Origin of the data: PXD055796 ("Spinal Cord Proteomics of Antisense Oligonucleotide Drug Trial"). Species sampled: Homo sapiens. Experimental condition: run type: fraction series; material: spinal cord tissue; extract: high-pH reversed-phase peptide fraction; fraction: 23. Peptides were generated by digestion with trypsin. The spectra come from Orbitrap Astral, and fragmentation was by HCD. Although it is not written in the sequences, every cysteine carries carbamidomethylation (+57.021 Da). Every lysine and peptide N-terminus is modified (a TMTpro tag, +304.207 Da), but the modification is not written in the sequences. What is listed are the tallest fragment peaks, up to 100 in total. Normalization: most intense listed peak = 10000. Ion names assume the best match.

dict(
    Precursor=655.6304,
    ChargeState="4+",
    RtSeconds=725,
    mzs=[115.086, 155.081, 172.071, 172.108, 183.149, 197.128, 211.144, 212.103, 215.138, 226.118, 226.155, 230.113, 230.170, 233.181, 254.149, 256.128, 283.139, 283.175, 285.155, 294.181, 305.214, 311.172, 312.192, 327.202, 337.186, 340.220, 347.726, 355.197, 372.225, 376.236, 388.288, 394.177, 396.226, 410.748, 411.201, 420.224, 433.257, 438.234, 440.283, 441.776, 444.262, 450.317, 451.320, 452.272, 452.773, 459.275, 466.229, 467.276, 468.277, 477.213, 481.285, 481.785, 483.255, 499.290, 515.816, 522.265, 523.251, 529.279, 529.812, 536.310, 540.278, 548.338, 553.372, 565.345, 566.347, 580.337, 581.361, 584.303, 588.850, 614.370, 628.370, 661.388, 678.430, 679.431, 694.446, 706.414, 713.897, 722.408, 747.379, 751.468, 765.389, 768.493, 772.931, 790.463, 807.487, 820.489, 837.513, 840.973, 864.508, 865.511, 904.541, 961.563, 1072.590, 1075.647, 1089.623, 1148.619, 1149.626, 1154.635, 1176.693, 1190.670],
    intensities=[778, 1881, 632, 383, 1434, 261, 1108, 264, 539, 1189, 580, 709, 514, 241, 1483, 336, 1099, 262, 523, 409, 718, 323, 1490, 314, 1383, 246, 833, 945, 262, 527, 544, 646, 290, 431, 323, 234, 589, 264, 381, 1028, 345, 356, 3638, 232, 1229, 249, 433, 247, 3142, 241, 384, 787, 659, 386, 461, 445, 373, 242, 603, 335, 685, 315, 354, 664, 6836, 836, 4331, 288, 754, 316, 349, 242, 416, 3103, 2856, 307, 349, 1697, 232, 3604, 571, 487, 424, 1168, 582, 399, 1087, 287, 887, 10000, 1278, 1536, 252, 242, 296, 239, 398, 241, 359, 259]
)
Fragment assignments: {"y1 +K": 451.320, "y2 +D": 566.347, "y3 +I": 679.431, "y3++": 340.220, "y4 +Q": 807.487, "y5 +P": 904.541, "y5++": 452.773, "y6 +G": 961.563, "y6++": 481.285, "y7 +Q": 1089.623, "y8 +T": 1190.670, "y11++ +PGV": 722.408, "y12++ +T": 772.931, "b1 +Y": 468.277, "b2 +I": 581.361, "b3 +L": 694.446, "b4 +G": 751.468, "b5 +N": 865.511, "b7 +PL": 1075.647, "b8 +T": 1176.693, "y2-H2O": 548.338, "y4-NH3": 790.463, "y5-NH3++": 444.262, "y7-NH3": 1072.590, "y7-H2O++": 536.310, "y11-NH3++": 713.897, "a1": 440.283, "a2": 553.372, "a5": 837.513, "int. PG": 155.081, "int. GN": 172.071, "int. PL-CO": 183.149, "int. LT-H2O": 197.128, "int. PL": 211.144, "int. NP": 212.103, "int. LT": 215.138, "int. PQ": 226.118, "int. TQ": 230.113, "int. PGV": 254.149, "int. TPG": 256.128, "int. QGP": 283.139, "int. LGN": 285.155, "int. PLT-H2O": 294.181, "int. PLT": 312.192, "int. TPGV": 355.197, "int. GPQI": 396.226, "int. QGPQ": 411.201, "int. PGVTQ": 483.255, "int. PGVTQG": 540.278, "intact tag": 305.214}
Rank 1: YILGNPLTPGVTQGPQIDK [0.99]
Modifications: only the fixed ones
Molecular formula: C107[13C]14H197N25[15N]4O34
Error: -0.1 ppm
Bond coverage: 15 of 18
Organism: Homo sapiens
Observed mass: 2618.492 Da
Order taken from the database: P6-L7, P9-V11